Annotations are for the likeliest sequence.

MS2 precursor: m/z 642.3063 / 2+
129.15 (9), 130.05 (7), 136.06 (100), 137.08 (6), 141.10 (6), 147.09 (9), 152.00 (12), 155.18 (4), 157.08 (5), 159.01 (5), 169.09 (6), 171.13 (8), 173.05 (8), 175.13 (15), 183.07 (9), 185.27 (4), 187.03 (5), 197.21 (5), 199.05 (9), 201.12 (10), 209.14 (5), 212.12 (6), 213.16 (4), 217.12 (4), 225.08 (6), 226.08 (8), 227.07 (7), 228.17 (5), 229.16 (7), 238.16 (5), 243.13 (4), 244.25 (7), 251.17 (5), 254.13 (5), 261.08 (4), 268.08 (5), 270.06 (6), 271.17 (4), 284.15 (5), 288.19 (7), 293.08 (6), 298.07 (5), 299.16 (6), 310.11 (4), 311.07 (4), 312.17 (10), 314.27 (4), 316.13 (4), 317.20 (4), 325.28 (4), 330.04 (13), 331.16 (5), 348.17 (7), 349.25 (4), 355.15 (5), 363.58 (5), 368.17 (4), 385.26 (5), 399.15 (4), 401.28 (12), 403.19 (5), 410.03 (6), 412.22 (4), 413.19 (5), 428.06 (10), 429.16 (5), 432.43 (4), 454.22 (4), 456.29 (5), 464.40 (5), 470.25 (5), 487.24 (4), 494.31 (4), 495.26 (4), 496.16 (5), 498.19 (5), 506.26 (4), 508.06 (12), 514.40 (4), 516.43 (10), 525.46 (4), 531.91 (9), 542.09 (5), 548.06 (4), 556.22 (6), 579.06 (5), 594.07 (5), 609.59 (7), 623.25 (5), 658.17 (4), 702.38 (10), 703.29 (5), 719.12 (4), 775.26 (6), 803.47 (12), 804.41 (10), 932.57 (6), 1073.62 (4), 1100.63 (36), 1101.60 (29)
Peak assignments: none made
Best candidate: not identified
Precursor neutral mass: 1282.598 Da

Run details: The biological material was derived from Mus musculus. Spectra from Orbitrap Fusion Lumos. Fragment m/z values are accurate only to about 0.5.